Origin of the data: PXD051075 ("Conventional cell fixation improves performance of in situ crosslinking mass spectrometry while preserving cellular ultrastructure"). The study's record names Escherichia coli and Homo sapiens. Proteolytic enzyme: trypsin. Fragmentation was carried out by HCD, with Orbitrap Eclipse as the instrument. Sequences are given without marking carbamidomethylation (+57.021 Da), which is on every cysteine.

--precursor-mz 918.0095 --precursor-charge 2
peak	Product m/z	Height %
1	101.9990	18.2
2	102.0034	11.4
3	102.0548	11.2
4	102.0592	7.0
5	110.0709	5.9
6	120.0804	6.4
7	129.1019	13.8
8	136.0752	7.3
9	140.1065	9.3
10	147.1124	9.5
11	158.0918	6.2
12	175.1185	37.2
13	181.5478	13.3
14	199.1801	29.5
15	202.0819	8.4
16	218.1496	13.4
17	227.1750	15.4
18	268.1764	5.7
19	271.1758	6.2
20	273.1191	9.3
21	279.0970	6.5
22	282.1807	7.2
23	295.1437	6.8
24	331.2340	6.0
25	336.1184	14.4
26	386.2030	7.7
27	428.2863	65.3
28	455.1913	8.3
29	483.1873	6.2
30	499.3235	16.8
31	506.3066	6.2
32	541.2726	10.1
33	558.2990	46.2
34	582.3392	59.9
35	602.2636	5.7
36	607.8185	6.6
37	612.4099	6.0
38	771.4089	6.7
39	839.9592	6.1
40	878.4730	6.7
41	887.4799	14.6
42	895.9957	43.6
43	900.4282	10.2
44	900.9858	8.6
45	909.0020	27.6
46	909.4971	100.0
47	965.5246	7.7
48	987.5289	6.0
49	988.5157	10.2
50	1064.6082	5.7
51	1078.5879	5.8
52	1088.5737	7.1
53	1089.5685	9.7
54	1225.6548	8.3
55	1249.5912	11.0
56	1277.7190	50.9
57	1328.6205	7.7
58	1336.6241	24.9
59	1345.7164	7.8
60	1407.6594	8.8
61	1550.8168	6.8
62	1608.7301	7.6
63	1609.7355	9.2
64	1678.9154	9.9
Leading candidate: RKGTDVNVFNTILTTR (prob. 0.90)
Modified residues: none
Monoisotopic mass: 1834.0061 Da
Precursor error: -0.9 ppm
Backbone bonds with an ion: 6 of 15
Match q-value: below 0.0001
Source protein: Annexin A1 (ANXA1, P04083)
Organism: Homo sapiens
Measured neutral mass: 1834.004 Da
Residues the ladder does not order: G3-D5, V6-N7, V8-I12, L13-T15
Peak assignments: 120.0804 (imm(F)); 158.0918 (y1-NH3); 175.1185 (y1); 268.1764 (b2-NH3); 541.2726 (b5-NH3); 558.2990 (b5); 607.8185 (b11-H2O^2+); 771.4089 (b7); 839.9592 (y15^2+); 909.0020 (precursor-H2O^2+); 909.4971 (precursor-NH3^2+); 1064.6082 (y9); 1277.7190 (y11); 1345.7164 (b12); 1550.8168 (y14); 1678.9154 (y15)